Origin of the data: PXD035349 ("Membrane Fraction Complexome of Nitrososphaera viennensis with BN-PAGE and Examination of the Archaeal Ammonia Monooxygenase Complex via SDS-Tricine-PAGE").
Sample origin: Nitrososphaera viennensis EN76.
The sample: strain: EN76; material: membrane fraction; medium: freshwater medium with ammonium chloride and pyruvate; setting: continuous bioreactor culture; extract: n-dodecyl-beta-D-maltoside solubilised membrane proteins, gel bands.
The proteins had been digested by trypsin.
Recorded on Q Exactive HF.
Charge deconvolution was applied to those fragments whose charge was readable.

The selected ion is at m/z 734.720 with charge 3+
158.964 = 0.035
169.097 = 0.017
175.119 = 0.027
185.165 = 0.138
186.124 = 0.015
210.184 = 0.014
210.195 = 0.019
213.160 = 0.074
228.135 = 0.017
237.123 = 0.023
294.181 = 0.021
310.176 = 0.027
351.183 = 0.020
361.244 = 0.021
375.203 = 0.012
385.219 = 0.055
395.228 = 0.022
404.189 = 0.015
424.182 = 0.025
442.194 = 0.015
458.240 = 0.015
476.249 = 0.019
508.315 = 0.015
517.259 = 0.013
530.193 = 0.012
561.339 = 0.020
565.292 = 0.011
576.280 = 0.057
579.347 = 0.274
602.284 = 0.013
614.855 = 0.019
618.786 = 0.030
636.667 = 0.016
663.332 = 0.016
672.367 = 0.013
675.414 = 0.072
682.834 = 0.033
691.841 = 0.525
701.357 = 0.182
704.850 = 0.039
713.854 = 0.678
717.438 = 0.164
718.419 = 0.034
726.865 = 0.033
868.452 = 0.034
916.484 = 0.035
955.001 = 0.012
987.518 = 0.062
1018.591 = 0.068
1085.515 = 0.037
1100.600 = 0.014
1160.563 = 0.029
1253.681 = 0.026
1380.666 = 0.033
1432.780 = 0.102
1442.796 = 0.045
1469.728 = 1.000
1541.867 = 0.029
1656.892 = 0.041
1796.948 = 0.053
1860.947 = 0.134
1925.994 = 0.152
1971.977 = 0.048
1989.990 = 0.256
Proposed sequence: VIEGM[+15.9949]DVVDKIASKPTVGGDR [99%]
Modifications: oxidation on M5; Calculated monoisotopic mass: 2201.1362 Da; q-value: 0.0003
Fragment matches:
  175.119 y1
  185.165 a2
  213.160 b2
  351.183 y7 2+
  404.189 y4
  614.855 y12 2+
  672.367 y13 2+
  701.357 y7
  916.484 y9
  987.518 y10
  1085.515 b10-NH3
  1100.600 y11
  1442.796 y14
  1541.867 y15
  1656.892 y16
  1796.948 y18-CH4SO
  1860.947 y18
  1925.994 y19-CH4SO
  1971.977 y19-H2O
  1989.990 y19